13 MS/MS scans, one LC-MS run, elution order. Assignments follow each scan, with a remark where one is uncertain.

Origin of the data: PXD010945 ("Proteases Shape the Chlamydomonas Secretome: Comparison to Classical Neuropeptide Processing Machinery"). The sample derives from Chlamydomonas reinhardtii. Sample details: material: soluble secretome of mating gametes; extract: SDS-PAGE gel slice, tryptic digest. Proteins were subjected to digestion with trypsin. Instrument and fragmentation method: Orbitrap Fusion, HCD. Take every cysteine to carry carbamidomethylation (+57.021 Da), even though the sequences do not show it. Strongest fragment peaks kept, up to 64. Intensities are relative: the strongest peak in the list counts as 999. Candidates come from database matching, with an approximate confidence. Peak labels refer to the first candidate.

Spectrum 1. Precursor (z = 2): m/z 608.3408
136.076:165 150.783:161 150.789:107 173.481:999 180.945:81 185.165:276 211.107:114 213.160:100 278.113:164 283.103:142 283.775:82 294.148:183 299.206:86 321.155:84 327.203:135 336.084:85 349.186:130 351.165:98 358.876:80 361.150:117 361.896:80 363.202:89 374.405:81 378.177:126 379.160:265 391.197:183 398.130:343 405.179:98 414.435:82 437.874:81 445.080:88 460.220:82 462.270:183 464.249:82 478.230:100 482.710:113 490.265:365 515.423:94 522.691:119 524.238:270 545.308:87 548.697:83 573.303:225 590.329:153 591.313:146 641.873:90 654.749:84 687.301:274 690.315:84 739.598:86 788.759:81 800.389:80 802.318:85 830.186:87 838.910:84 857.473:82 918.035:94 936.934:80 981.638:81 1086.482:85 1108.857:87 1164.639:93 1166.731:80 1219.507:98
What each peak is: 490.265: y4; 591.313: y5; 213.160: b2; 327.203: b3; 573.303: y5-H2O; 185.165: a2; 299.206: a3
Candidate sequences:
1. VINGIQTSDLR, 90%

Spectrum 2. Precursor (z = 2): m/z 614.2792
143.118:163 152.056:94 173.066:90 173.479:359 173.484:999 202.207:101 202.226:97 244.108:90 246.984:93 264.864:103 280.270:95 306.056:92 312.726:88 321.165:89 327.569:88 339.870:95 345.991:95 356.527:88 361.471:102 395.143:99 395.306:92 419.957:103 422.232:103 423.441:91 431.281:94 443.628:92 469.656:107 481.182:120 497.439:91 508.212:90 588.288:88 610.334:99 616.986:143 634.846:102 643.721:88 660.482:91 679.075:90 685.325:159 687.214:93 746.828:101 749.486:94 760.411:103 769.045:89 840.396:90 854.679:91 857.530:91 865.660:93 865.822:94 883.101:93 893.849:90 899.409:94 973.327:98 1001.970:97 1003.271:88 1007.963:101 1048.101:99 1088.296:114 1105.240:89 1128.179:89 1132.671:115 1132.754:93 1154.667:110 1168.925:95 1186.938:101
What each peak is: 685.325: y8; 244.108: b2
Candidate sequences:
1. GWNGQPAGNGAAQ, 60%

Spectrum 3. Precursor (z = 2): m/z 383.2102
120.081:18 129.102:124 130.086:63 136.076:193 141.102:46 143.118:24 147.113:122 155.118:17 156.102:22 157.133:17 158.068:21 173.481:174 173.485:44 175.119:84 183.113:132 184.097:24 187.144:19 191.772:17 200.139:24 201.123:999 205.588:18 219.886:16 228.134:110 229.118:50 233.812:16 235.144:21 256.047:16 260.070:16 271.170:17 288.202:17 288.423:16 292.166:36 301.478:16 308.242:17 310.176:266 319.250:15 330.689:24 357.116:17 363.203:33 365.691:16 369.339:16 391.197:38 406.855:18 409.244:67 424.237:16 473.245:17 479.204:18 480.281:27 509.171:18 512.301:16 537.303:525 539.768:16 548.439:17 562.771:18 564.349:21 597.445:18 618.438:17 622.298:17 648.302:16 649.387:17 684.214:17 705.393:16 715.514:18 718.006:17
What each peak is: 147.113: y1; 310.176: y2; 409.244: y3; 480.281: y4; 537.303: y5; 229.118: b2; 129.102: y1-H2O; 130.086: y1-NH3; 292.166: y2-H2O; 201.123: a2; 228.134: int. GAV; 391.197: int. GAVY; 136.076: immonium Y
Candidate sequences:
1. DLGAVYK, 99%

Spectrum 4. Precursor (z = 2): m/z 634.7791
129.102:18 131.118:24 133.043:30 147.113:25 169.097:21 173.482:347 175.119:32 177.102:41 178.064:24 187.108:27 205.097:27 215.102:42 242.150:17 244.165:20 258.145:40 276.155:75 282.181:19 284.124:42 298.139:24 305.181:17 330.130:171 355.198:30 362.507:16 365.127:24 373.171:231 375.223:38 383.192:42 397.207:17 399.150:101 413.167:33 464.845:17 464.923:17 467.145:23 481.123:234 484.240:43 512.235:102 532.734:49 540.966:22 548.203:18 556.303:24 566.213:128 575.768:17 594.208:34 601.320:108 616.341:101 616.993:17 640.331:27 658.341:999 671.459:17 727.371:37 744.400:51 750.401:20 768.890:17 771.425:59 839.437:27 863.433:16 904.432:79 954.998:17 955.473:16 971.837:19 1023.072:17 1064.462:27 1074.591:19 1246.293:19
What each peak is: 175.119: y1; 616.341: y6; 744.400: y7; 904.432: y8; 1064.462: y9; 532.734: y9^2; 205.097: b2; 365.127: b3; 727.371: y7-NH3; 177.102: a2; 133.043: immonium C(cam)
Candidate sequences:
1. GFCCQGGDIVR, 90%

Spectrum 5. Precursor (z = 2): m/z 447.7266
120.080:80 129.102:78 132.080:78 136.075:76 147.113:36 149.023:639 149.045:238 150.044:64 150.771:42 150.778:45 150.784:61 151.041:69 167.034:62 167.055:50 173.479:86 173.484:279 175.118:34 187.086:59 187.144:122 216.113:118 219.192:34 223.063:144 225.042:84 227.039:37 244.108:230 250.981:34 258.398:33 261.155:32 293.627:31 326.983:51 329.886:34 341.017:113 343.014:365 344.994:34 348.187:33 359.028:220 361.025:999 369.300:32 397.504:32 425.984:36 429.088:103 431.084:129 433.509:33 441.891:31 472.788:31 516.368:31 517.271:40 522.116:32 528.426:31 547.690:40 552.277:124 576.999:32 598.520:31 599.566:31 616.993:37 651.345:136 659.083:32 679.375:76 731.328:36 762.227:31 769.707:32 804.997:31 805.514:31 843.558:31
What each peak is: 147.113: y1; 261.155: y2; 348.187: y3; 552.277: y5; 651.345: y6; 244.108: b2; 129.102: y1-H2O; 216.113: a2; 120.080: immonium F
Candidate sequences:
1. GWVGFSNK, 90%

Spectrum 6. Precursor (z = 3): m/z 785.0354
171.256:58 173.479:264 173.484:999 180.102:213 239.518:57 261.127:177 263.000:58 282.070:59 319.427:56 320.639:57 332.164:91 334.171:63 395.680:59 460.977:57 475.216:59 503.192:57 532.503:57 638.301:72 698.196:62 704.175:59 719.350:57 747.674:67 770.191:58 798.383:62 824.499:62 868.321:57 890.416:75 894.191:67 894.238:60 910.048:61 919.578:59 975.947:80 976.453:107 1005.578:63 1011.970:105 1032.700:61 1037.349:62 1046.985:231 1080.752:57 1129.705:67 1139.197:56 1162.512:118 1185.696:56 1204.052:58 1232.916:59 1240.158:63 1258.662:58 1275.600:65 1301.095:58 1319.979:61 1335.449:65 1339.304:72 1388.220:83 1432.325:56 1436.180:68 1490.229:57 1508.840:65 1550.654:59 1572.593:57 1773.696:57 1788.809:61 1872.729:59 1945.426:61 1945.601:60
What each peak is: 719.350: y6; 1162.512: y11; 1275.600: y12; 638.301: y12^2; 890.416: y17^2; 975.947: y19^2; 1046.985: y21^2; 261.127: b2; 332.164: b3; 976.453: y19^2+i
Candidate sequences:
1. IM[Oxidation]AAGNGQYGVLGDGVDHSYNAK, 90%

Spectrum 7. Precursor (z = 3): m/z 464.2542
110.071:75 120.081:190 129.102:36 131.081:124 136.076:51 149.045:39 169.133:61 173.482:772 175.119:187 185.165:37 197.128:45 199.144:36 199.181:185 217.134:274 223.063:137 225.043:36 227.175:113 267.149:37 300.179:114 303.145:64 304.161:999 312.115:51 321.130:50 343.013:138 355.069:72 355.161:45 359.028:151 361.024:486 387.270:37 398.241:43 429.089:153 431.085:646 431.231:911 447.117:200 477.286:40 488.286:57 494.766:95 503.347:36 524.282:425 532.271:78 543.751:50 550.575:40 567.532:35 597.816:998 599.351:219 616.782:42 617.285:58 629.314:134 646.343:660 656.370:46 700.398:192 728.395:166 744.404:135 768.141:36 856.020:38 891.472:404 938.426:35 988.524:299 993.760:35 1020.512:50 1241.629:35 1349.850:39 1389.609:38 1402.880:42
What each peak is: 175.119: y1; 304.161: y2; 532.271: y4; 728.395: y6; 524.282: y8^2; 597.816: y9^2; 646.343: y10^2; 431.231: y10^3; 197.128: b2; 169.133: a2; 120.081: immonium F; 136.076: immonium Y
Candidate sequences:
1. VPFYRPVLDER, 99%

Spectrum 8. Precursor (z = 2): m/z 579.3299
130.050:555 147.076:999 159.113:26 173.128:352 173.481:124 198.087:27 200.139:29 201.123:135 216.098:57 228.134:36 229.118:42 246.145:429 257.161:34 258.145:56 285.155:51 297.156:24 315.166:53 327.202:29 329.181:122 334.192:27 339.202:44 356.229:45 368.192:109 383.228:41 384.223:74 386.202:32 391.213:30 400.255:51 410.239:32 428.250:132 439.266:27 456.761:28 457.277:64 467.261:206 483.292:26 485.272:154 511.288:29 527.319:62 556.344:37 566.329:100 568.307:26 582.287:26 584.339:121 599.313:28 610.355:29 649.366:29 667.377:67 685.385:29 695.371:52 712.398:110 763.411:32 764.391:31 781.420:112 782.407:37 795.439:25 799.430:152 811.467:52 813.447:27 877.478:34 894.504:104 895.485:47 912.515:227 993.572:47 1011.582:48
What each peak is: 147.076: y1; 246.145: y2; 201.123: b2; 258.145: b3; 329.181: b4; 386.202: b5; 485.272: b6; 584.339: b7; 685.385: b8; 799.430: b9; 912.515: b10; 1011.582: b11; 130.050: y1-NH3; 228.134: y2-H2O; 229.118: y2-NH3; 811.467: y8-H2O; 368.192: b5-H2O; 467.261: b6-H2O; 566.329: b7-H2O; 667.377: b8-H2O; 781.420: b9-H2O; 782.407: b9-NH3; 894.504: b10-H2O; 895.485: b10-NH3; 993.572: b11-H2O; 173.128: a2; 457.277: a6; 556.344: a7; 198.087: int. TN-H2O; 216.098: int. TN; 285.155: int. VGAG; 297.156: int. VTN-H2O; 315.166: int. VTN; 327.202: int. NIV; 428.250: int. VTNI
Candidate sequences:
1. TVGAGVVTNIVQ, 99%

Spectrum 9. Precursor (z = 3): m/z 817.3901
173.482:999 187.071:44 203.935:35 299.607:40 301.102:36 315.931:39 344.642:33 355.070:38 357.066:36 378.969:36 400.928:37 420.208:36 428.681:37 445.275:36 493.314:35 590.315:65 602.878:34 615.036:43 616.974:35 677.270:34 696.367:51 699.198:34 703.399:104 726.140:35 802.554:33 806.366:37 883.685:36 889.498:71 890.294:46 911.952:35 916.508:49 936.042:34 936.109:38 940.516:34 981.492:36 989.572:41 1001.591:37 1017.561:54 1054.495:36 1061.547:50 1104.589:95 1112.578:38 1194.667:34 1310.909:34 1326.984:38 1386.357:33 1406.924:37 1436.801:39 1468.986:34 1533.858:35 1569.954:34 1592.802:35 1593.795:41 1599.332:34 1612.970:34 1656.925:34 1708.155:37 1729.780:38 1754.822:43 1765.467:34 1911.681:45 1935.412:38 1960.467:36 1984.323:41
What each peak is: 420.208: y4; 590.315: y6; 703.399: y7; 889.498: y9; 187.071: b2
Candidate sequences:
1. GESMQAAADAQPSSMVSVIGLDSAK, 60%

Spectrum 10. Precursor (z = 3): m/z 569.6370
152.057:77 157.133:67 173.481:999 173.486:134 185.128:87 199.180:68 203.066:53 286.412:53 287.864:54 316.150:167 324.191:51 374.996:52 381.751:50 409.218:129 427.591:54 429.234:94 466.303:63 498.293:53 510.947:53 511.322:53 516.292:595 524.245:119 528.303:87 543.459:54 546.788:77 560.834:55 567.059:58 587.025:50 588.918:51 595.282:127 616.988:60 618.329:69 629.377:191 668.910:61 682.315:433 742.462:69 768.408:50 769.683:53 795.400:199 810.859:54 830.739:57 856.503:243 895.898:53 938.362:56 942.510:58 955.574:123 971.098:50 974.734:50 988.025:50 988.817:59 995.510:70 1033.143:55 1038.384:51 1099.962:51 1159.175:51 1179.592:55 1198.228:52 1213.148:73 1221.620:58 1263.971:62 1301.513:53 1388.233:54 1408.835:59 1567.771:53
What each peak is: 409.218: y3; 524.245: y4; 595.282: y5; 682.315: y6; 795.400: y7; 995.510: y9; 546.788: y10^2; 1179.592: y11; 203.066: b2; 316.150: b3; 429.234: b4; 528.303: b5; 498.293: int. PSILS
Candidate sequences:
1. SDIIVSPSILSADFSR, 99%
Another precursor seems to contribute: LAVNLIPFPR (2+, m/z 570.35): 185.128: b2; 511.322: b5; 516.292: y4; 629.377: y5; 742.462: y6; 856.503: y7; 955.574: y8

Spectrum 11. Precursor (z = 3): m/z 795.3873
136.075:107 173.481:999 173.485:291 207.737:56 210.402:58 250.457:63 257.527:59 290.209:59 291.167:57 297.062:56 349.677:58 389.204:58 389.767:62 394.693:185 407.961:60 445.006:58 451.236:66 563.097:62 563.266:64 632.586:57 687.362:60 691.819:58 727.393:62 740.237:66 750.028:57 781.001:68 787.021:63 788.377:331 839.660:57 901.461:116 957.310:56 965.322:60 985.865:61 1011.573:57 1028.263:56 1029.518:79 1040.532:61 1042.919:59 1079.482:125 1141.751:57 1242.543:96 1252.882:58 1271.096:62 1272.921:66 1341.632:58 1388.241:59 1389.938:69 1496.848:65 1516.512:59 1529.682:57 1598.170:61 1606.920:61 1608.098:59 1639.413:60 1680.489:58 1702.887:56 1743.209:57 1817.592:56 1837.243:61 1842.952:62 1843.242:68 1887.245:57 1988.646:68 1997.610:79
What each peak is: 563.266: y5; 788.377: y7; 394.693: y7^2; 901.461: y8; 451.236: y8^2; 1029.518: y9; 1079.482: b9; 1242.543: b10; 136.075: immonium Y
Candidate sequences:
1. VPFWEFTGDYLQLPQSEEAK, 90%

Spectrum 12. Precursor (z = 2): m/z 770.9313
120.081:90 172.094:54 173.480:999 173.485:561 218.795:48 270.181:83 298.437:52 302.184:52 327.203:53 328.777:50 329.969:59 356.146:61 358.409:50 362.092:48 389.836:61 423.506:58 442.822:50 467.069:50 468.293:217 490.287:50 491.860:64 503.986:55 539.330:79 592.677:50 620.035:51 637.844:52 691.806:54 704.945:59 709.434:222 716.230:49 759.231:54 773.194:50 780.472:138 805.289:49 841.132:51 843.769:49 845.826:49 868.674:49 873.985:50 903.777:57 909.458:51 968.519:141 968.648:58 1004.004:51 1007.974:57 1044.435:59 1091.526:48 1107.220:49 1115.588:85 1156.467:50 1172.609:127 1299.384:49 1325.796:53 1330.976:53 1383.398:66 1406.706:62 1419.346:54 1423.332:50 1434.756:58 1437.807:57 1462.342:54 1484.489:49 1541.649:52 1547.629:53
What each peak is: 968.519: y9; 1115.588: y10; 1172.609: y11; 270.181: b3; 120.081: immonium F
Candidate sequences:
1. VGIVGFGTFGQFLAK, 90%
Another precursor seems to contribute: MATLGLDQTPEEFVAGLAPPVR (3+, m/z 771.40): 468.293: y4; 539.330: y5; 709.434: y7; 780.472: y8

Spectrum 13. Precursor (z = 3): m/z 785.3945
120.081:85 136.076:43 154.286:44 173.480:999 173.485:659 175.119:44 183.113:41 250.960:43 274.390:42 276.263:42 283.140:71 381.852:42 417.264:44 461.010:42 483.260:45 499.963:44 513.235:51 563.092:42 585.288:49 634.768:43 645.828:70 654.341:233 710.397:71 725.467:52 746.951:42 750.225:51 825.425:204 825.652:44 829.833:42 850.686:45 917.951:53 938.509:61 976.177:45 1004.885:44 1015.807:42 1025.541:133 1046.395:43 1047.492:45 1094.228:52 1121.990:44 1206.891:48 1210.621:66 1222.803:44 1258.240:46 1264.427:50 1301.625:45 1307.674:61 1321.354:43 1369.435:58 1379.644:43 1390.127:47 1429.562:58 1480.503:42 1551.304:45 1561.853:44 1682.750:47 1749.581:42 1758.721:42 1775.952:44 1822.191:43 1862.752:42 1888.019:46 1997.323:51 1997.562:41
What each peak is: 175.119: y1; 710.397: y6; 825.425: y7; 938.509: y8; 1025.541: y9; 1210.621: y11; 1307.674: y12; 654.341: y12^2; 585.288: b5; 1047.492: b9; 645.828: y12-NH3^2; 283.140: int. PGQ; 483.260: int. PGQSI; 120.081: immonium F
Candidate sequences:
1. EVENLVDTFPGQSIDFFGALR, 90%